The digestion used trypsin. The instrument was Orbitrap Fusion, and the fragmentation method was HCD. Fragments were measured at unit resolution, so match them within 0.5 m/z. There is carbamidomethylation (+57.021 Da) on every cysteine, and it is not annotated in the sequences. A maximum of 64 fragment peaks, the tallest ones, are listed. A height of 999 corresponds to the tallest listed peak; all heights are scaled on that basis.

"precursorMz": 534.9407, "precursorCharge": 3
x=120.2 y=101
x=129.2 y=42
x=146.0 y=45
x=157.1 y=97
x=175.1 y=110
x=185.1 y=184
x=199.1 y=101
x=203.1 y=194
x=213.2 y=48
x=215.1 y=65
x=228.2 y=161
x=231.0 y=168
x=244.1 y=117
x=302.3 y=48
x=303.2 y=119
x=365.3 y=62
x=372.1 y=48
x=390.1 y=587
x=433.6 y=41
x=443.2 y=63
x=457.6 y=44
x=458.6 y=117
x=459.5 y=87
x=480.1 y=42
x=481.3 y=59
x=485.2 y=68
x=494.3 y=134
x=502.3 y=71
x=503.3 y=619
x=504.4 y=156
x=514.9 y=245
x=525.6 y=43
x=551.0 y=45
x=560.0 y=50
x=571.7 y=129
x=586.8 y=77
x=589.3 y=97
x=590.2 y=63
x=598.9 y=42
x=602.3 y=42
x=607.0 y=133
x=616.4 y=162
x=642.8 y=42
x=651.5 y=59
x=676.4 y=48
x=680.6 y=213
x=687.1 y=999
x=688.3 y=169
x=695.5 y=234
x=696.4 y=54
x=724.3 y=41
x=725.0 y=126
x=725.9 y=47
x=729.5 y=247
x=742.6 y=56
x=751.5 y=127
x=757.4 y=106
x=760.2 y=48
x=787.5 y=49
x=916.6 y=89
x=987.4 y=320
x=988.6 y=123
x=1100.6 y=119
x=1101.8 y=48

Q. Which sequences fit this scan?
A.
  TEAEREAEAIISGAR (0.99)

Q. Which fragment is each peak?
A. {"175.1": "y1", "303.2": "y3", "390.1": "y4", "503.3": "y5", "616.4": "y6", "586.8": "y11++", "687.1": "y13++", "751.5": "y14++", "231.0": "b2", "302.3": "b3", "787.5": "b7", "916.6": "b8", "987.4": "b9", "494.3": "b9++", "1100.6": "b10", "551.0": "b10++", "157.1": "y1-H2O", "228.2": "y2-H2O", "372.1": "y4-H2O", "203.1": "a2", "688.3": "a6", "458.6": "b8++ or y13+++", "504.4": "y5 isotope", "988.6": "b9 isotope", "1101.8": "b10 isotope"}

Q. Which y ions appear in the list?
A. y1, y3, y4, y5, y6, y11, y13 and y14.

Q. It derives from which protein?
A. ATP synthase subunit b 1 (atpF1, A9VYW7), residues 66 to 80.